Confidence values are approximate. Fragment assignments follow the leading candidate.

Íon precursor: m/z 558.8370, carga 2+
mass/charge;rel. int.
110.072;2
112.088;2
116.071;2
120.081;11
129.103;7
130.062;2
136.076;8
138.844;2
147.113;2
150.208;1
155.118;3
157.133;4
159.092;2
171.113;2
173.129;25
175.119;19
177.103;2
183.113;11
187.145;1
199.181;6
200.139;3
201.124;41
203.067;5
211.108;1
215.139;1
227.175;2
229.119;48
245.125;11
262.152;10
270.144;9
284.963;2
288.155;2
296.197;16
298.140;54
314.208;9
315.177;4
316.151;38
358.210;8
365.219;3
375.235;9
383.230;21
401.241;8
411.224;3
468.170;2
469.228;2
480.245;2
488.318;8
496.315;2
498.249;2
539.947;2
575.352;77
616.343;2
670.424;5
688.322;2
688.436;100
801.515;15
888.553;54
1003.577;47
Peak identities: 112.088 R-17 immonium, 175.119 y_1, 199.181 internal II-28, 201.124 a_2, 203.067 internal DS, 211.108 b_2-18, 227.175 internal II, 229.119 b_2, 245.125 y_2-17, 262.152 y_2, 288.155 a_3, 296.197 internal SII-18, 298.140 b_3-18, 314.208 internal SII, 316.151 b_3, 358.210 y_3-17, 375.235 y_3, 401.241 internal SIIS, 411.224 b_4-18, 488.318 y_4, 575.352 y_5, 670.424 y_6-18, 688.436 y_6, 801.515 y_7, 888.553 y_8, 1003.577 y_9
Call: IDSIISIISR 99%
Calculated mass: 1115.6550 Da
Error: +4.0 ppm
Intensity explained: 80%
Bond coverage: 9 of 9
Observed mass: 1115.659 Da

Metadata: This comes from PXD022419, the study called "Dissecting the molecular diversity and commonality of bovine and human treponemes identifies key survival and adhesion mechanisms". The sample: material: cell pellet. The protease used was trypsin. For these measurements the instrument was Q Exactive.